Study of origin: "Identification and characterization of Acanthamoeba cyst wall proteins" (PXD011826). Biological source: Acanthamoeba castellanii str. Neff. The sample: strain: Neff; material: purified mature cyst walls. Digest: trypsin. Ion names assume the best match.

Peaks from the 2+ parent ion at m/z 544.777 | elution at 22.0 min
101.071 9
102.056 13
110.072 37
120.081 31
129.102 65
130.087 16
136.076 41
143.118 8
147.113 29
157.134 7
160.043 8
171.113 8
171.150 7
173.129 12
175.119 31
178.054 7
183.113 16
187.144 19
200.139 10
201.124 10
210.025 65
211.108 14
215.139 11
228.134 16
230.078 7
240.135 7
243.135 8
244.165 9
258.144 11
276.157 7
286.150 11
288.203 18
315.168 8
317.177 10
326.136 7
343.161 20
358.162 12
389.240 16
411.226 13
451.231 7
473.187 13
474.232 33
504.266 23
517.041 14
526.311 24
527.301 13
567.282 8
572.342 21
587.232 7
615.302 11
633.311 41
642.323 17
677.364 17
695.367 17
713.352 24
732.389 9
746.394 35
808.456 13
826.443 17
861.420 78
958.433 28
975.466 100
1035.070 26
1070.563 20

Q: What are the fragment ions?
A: 102.056 [imm E]; 129.102 [y1-H2O]; 130.087 [y1-NH3]; 147.113 [y1]; 200.139 [a2]; 211.108 [b2-NH3]; 228.134 [b2]; 258.144 [y2-H2O]; 276.157 [y2]; 315.168 [a3]; 326.136 [b3-NH3]; 343.161 [b3]; 358.162 [int(DIE)]; 389.240 [y3]; 473.187 [int(DIED)]; 504.266 [y4]; 567.282 [b5-H2O]; 615.302 [y5-H2O]; 633.311 [y5]; 746.394 [y6]; 861.420 [y7]; 958.433 [y8-NH3]; 975.466 [y8]

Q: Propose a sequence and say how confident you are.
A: INDIEDLEK
Confidence: very strong
Likely co-fragmented peptide: RTTDPAALLKEQYK, 3+, precursor 545.30. Ions: 474.232 [b4]; 642.323 [b6]; 808.456 [y6]; 826.443 [b8]